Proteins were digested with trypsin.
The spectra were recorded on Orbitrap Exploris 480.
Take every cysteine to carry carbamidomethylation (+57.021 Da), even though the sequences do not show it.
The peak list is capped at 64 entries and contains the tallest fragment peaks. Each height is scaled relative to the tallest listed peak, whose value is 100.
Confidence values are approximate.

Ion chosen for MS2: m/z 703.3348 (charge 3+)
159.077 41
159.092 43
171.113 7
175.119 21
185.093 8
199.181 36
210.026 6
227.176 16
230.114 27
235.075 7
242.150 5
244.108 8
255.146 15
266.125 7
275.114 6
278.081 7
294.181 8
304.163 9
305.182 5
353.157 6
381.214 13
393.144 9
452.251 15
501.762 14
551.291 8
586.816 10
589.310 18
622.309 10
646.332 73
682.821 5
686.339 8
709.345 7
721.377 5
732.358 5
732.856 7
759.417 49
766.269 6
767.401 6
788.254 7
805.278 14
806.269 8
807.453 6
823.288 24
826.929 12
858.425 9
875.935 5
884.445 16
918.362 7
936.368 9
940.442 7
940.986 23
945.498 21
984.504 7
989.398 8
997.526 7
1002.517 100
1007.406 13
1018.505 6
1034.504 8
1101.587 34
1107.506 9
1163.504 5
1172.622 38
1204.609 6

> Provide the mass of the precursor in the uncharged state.
2106.983 Da [(m/z − 1.00728) × 3].

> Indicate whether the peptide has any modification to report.
Yes, as follows: dioxidation on M4.

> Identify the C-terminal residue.
Lysine, K.

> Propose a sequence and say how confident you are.
* TGAM(diox)NSGDGIAVGWLGHASFK (90%)

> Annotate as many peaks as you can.
159.077: b(2); 159.092: Imm-W; 171.113: int GI; 230.114: b(3); 235.075: int AM(diox); 242.150: int GIA; 244.108: int GW; 266.125: int GHA; 278.081: int M(diox)N; 294.181: y(2); 353.157: int GHAS; 381.214: y(3); 393.144: b(4); 452.251: y(4); 501.762: y(9)^2; 551.291: y(10)^2; 586.816: y(11)^2; 589.310: y(5); 646.332: y(6); 759.417: y(7); 766.269: b(8); 805.278: b(9)-18; 806.269: b(9)-17; 823.288: b(9); 858.425: y(17)^2; 918.362: b(10)-18; 936.368: b(10); 945.498: y(8); 984.504: y(9)-18; 989.398: b(11)-18; 1002.517: y(9); 1007.406: b(11); 1101.587: y(10); 1163.504: b(13); 1172.622: y(11)

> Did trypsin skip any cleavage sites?
No site was missed.

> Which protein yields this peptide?
Photosystem II CP47 reaction center protein (psbB, P37255), residues 327 to 347.

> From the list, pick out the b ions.
b2, b3, b4, b8, b9, b10, b11 and b13.